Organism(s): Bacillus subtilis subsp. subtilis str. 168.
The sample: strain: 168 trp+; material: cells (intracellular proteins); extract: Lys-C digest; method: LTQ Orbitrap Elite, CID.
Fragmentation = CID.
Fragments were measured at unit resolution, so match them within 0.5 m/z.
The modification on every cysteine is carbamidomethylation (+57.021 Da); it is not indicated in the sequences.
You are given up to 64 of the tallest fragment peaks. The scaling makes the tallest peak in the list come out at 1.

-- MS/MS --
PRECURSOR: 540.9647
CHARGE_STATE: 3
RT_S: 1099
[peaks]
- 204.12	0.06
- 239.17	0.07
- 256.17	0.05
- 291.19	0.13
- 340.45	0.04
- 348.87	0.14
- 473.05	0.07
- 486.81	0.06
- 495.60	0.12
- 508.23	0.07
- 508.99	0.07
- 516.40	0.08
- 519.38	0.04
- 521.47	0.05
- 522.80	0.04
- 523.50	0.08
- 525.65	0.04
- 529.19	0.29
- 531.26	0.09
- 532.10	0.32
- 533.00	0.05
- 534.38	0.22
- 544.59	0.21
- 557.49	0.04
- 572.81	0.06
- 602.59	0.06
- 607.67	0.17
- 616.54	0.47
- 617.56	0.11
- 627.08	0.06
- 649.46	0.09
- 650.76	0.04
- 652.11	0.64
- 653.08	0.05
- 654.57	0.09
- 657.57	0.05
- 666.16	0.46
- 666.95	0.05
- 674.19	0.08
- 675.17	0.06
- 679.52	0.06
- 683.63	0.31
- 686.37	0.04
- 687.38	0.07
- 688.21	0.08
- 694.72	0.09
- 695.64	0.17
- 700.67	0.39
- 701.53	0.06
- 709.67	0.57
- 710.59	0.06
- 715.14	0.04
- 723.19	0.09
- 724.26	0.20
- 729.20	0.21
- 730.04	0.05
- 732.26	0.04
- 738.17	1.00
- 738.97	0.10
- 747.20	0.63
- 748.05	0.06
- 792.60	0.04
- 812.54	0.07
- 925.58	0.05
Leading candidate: VRIGNRIYDGSVSGK
Confidence: firm
Other possibilities: none found
Modifications: none
Formula: C69H117N23O22
Calculated mass: 1619.8744 Da
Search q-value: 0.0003
Source protein: ATP synthase subunit delta (atpH, P37811)
Position in protein: 154-168
Precursor neutral mass: 1619.872 Da
Residues whose order the peaks leave open: V1-R2, G4-R6, G10-S11
Peak assignments:
ion	m/z
y2	204.12
b2	256.17
y3	291.19
b6++	348.87
y6-H2O	516.40
y6	534.38
b9++	544.59
b11-H2O++	607.67
b11++	616.54
y12++	627.08
y7	649.46
b12++	666.16
b6-NH3	679.52
y13++	683.63
b13-H2O++	700.67
b13++	709.67
b14-H2O++	729.20
b14++	738.17
y8	812.54
y9	925.58